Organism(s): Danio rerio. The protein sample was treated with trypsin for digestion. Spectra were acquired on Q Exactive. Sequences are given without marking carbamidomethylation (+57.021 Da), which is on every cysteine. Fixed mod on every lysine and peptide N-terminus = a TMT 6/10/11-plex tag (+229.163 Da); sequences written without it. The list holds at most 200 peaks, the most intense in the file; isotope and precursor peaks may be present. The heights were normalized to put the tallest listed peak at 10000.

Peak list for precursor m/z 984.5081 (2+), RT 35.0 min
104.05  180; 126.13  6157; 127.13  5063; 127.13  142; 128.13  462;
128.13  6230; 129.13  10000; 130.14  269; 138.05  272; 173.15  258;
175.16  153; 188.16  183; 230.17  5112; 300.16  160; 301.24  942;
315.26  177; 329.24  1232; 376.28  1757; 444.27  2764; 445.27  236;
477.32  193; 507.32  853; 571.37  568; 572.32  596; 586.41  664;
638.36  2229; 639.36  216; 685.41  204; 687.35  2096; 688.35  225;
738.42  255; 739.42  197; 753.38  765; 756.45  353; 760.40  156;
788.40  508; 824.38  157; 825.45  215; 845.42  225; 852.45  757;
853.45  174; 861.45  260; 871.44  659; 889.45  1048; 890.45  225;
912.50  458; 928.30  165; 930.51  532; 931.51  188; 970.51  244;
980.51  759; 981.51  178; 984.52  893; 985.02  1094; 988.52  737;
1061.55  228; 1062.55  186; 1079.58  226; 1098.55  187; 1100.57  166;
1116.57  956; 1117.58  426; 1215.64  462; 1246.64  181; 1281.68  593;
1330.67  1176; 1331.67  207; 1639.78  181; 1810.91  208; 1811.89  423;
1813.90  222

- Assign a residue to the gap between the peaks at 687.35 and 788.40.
  For a gap of 101.05, the match is threonine (T), with residue mass 101.05.

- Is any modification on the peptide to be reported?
  Negative.

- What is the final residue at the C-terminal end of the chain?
  Residue: lysine (K).

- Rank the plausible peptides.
  VDQDTTVQVDMMK
ID confidence: 99%

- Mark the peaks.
  imm. M	104.05
tag reporter	126.13
tag reporter	127.13
tag reporter	127.13
tag reporter	128.13
tag reporter	128.13
tag reporter	129.13
tag reporter	130.14
cleaved tag	230.17
a1	301.24
b1	329.24
y1	376.28
b2	444.27
b2 isotope	445.27
y2	507.32
b3	572.32
y3	638.36
y3 isotope	639.36
b4	687.35
b4 isotope	688.35
y4	753.38
b5	788.40
y5	852.45
y5 isotope	853.45
a6	861.45
b6-H2O	871.44
b6	889.45
b6 isotope	890.45
b7-H2O	970.51
y6	980.51
y6 isotope	981.51
parent(2+)	984.52
parent(2+) isotope	985.02
b7	988.52
y7	1079.58
b8-H2O	1098.55
b8	1116.57
b8 isotope	1117.58
b9	1215.64
y9	1281.68
b10	1330.67
b10 isotope	1331.67
y12	1639.78
Probable second peptide in the scan: LLDGGASSMISTGGGGGGGSSSTSSSSTK [z=3] - y2 477.32, b3 571.37, b5 685.41, y5 738.42, b6 756.45, y6 825.45, b8 930.51, b9 1061.55